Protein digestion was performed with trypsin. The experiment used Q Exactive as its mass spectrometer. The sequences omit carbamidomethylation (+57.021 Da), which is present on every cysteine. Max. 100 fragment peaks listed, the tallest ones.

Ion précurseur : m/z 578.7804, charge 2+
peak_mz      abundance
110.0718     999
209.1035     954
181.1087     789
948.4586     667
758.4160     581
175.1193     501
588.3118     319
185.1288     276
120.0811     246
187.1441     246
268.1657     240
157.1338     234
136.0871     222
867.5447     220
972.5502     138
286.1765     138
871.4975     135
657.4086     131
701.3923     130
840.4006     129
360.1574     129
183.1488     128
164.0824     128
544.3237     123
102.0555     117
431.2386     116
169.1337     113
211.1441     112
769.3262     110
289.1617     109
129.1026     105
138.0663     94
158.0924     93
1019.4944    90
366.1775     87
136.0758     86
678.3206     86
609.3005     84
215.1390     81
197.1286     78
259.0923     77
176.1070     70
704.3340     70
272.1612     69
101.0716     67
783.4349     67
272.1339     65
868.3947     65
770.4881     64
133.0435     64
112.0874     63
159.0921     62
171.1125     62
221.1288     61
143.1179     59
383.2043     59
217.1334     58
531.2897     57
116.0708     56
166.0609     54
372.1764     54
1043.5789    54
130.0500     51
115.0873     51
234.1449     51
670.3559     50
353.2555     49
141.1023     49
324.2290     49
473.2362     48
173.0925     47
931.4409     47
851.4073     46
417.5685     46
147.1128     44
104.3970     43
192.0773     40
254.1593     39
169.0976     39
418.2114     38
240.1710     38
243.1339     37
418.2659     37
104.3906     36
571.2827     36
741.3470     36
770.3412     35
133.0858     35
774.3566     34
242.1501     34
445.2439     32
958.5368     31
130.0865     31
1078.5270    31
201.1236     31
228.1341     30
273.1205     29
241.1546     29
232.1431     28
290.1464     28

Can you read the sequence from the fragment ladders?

At charge 2+, a precursor m/z of 578.7804 gives a neutral mass of 1155.546 Da.

From a start of water plus a proton (19.018), the y ions read from the C-terminal end:
y1 175.1193: +156.1015 = R
y2 290.1464: +115.0271 = D
y 704.3340: +414.1876 = a gap, not read here
y 851.4073: +147.0733 = F
y 948.4586: +97.0513 = P
y 1019.4944: +71.0358 = A
Subtract the last y ion from the whole peptide (MH+): 137.06 = H

These steps get as far as HAPF<414.1876>DR, leaving the gaps open.

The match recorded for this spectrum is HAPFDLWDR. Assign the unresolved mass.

DLW accounts for the 414.1876 gap (calc. 414.190).
Total: 1155.546 Da calculated, 1155.546 Da from the precursor.

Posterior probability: 99%
Fragment annotation: 175.1193 = y1, 290.1464 = y2, 704.3340 = y5, 851.4073 = y6, 948.4586 = y7, 1019.4944 = y8, 209.1035 = b2, 158.0924 = y1-NH3, 272.1339 = y2-H2O, 273.1205 = y2-NH3, 931.4409 = y7-NH3, 181.1087 = a2, 360.1574 = int(PFD), 110.0718 = imm(H), 112.0874 = imm(R-NH3), 120.0811 = imm(F), 159.0921 = imm(W)
Probable co-eluting peptide: LATLGLGLENR [z=2] - 185.1288 = b2, 286.1765 = b3, 289.1617 = y2, 531.2897 = y4, 588.3118 = y5, 701.3923 = y6, 758.4160 = y7, 871.4975 = y8, 972.5502 = y9, 1043.5789 = y10